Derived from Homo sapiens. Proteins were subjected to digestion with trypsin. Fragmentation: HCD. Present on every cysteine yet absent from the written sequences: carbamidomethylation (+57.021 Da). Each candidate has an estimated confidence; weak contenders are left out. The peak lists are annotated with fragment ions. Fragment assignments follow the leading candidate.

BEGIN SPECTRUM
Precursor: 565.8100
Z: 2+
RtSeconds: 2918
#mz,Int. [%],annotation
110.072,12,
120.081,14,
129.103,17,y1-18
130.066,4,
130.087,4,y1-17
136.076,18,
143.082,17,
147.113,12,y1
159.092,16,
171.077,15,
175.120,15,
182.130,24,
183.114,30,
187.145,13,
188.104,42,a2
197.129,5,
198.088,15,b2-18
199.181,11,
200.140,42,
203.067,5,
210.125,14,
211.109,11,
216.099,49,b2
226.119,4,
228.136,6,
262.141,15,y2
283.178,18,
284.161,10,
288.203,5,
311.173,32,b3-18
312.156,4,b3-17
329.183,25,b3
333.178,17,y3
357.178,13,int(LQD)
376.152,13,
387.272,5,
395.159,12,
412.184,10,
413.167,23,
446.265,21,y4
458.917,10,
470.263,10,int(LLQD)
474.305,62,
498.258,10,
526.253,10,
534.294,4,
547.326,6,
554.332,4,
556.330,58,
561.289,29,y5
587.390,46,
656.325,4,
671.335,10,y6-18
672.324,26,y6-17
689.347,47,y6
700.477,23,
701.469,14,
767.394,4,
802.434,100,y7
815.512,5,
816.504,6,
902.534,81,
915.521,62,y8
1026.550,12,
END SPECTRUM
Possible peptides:
#1 NTLLQDLADK - 99%
Chemical formula: C48H83N13O18
Calculated mass: 1129.5979 Da
Precursor error: +6.7 ppm
Bonds covered: 8 of 9
Source protein: E3 ubiquitin-protein ligase RNF135 (RNF135, Q8IUD6)
Location: 75-84
Taxon: Homo sapiens
Neutral mass: 1129.605 Da
Residues the ladder does not order: N1-T2